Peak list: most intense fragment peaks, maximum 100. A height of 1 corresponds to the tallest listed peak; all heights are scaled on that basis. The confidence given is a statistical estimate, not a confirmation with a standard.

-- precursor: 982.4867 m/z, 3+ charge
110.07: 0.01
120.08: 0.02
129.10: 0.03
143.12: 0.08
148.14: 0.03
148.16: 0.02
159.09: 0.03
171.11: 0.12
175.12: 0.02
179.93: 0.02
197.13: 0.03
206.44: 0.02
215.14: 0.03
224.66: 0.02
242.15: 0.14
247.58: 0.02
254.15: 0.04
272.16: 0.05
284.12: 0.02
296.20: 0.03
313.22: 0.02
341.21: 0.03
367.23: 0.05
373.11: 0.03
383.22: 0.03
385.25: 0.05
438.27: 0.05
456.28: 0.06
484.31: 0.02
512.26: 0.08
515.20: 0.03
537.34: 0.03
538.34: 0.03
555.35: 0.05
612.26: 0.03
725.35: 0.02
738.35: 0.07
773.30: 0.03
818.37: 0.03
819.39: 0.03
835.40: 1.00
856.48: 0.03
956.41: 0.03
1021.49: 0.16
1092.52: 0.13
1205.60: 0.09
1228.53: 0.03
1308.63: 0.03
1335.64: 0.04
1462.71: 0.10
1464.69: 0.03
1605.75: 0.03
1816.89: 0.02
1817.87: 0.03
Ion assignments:
175.12: y1
383.22: y3
512.26: y4
738.35: y6
835.40: y7
1021.49: y8
1092.52: y9
1205.60: y10
1462.71: y13
171.11: b2
242.15: b3
341.21: b4
555.35: b6
818.37: y7-NH3
537.34: b6-H2O
143.12: a2
197.13: internal TL-H2O
215.14: internal TL
254.15: internal AVT-H2O
272.16: internal AVT
284.12: internal PDA
373.11: internal C(+57.02)PD
385.25: internal AVTL
110.07: immonium H
159.09: immonium W
Putative IDs:
#1 AVAVTLVESVC(+57.02)PDAAGAELAWPPEEHAR 0.99
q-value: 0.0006 | Precursor neutral mass: 2944.438 Da

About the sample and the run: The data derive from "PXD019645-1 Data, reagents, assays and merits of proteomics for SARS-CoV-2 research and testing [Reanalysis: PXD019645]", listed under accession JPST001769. Proteolysis: trypsin. The experiment used Orbitrap Fusion Lumos as its mass spectrometer.